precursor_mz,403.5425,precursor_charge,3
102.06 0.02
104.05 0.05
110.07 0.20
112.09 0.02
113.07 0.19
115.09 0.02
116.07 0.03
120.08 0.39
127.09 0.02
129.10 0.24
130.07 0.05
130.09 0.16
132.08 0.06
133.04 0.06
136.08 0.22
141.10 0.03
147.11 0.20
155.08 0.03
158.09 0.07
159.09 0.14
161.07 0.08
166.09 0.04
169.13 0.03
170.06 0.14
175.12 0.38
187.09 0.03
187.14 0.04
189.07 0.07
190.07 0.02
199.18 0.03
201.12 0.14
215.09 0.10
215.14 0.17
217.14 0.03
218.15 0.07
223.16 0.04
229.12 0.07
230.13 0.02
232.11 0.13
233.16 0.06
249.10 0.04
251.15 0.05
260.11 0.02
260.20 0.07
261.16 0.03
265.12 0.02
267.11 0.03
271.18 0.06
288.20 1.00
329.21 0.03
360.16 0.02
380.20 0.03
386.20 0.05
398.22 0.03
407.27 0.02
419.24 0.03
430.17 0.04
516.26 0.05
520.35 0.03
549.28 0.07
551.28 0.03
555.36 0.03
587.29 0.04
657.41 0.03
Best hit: C(cam)VYEHLFLK (0.90)
PTMs: carbamidomethylation on C1
Formula: C57H85N13O14S
Matched intensity: 33%
Species: Neurospora crassa
Neutral mass: 1207.606 Da
Stretches of unproven order: C1-V2, Y3-E4
What each peak is: y1 at 147.11, y2 at 260.20, y3 at 407.27, y4 at 520.35, y5 at 657.41, y5²⁺ at 329.21, b2 at 260.11, y1-H2O at 129.10, y1-NH3 at 130.09, a1 at 133.04, a2 at 232.11, internal HLF at 398.22, internal YEH at 430.17, imm E at 102.06, imm H at 110.07, imm F at 120.08, imm Y at 136.08

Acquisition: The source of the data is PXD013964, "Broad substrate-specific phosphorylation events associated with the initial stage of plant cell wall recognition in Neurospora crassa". Sample from Neurospora crassa. The sample: strain: FGSC 2489; genotype: wild type; medium: Vogel's salts, pre-grown on 2% sucrose; treatment: cellobiose; dose: 0.5%; time: 2 minute. Digestion: trypsin. For these measurements the instrument was Q Exactive.